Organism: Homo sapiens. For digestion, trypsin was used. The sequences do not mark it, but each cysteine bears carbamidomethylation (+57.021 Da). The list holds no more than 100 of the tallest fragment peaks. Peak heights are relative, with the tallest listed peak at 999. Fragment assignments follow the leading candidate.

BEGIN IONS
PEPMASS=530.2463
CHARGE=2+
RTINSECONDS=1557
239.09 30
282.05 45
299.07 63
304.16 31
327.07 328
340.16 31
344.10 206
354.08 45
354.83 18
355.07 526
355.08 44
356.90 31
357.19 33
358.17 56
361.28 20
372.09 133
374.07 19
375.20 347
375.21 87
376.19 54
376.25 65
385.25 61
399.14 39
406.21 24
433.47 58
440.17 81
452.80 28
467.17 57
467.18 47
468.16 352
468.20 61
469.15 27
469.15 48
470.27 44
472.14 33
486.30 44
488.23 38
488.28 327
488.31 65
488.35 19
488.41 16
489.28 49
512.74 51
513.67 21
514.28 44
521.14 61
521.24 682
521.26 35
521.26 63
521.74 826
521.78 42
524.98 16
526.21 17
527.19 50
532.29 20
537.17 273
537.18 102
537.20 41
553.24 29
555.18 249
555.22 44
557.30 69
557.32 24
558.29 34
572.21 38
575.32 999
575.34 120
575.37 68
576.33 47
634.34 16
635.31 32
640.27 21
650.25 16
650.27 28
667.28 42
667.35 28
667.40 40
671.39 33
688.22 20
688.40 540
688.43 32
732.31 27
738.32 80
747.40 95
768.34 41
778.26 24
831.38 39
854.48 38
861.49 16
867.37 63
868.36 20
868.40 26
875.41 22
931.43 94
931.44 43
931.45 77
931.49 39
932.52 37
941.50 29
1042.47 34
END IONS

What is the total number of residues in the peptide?
8 amino acid residues.

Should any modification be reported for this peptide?
Yes, as follows: phosphorylation on Y2.

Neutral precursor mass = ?
Subtract 1.00728 from the m/z and multiply the result by 2: 1058.478 Da.

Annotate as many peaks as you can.
ion	m/z
y2 +ER	304.16
y3 +A	375.20
y4 +I	488.28
y5 +S	575.32
y6 +L	688.40
y7 +Y[+79.9663]	931.43
b2 +QY[+79.9663]	372.09
b4 +LS	572.21
y3-H2O	357.19
y3-NH3	358.17
y4-H2O	470.27
y5-H2O	557.30
y5-NH3	558.29
b2-H2O	354.08
b2-NH3	355.07
b3-H2O	467.17
b3-NH3	468.16
b4-NH3	555.18
b5-H2O	667.28
b6-H2O	738.32
b7-H2O	867.37
b7-NH3	868.36
a2	344.10
p-H2O^2	521.24
p-NH3^2	521.74

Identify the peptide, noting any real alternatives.
QY[+79.9663]LSIAER (99%)

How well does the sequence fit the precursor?
Using the theoretical m/z of 530.2472, one obtains an error of -1.6 ppm.

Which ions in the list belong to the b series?
b2 and b4.